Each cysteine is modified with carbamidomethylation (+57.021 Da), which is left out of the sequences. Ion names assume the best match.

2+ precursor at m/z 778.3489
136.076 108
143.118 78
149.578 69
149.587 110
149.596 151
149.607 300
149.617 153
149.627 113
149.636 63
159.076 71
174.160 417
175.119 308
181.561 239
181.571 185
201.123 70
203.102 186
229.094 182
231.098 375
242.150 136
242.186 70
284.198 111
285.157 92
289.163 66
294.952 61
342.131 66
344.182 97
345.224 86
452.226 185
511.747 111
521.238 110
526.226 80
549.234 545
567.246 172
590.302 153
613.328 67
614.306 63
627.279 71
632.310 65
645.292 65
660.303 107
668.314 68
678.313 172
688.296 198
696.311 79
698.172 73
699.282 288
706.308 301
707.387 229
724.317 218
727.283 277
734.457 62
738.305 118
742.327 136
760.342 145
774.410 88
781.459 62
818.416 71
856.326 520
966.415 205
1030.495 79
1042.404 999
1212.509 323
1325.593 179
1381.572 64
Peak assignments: 175.119: y1 +R, 289.163: y2 +N, 452.226: y3 +Y, 567.246: y4 +D, 727.283: y5 +C, 856.326: y6 +E, 1042.404: y7 +W, 1212.509: y8 +K(ac), 1325.593: y9 +L, 231.098: b2 +TE, 344.182: b3 +L, 1381.572: b10, 203.102: a2, 284.198: LK(ac) internal, 136.076: Imm-Y, 143.118: Imm-K(ac)
Likeliest peptide: TELK(ac)WECDYNR, 0.99
Modifications: acetylation on K4; Formula: C67H98N18O23S; Monoisotopic mass: 1554.6773 Da; Error: +3.8 ppm; Intensity explained: 38%; Protein: Atypical kinase COQ8, mitochondrial (COQ8, P27697); Measured neutral mass: 1554.683 Da

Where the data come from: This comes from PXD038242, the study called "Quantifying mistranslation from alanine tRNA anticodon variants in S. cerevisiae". In terms of species, the sample is from Saccharomyces cerevisiae. The sample: material: cells; medium: medium lacking leucine and uracil. Protease: trypsin. Fragmentation: HCD; instrument: Orbitrap Eclipse.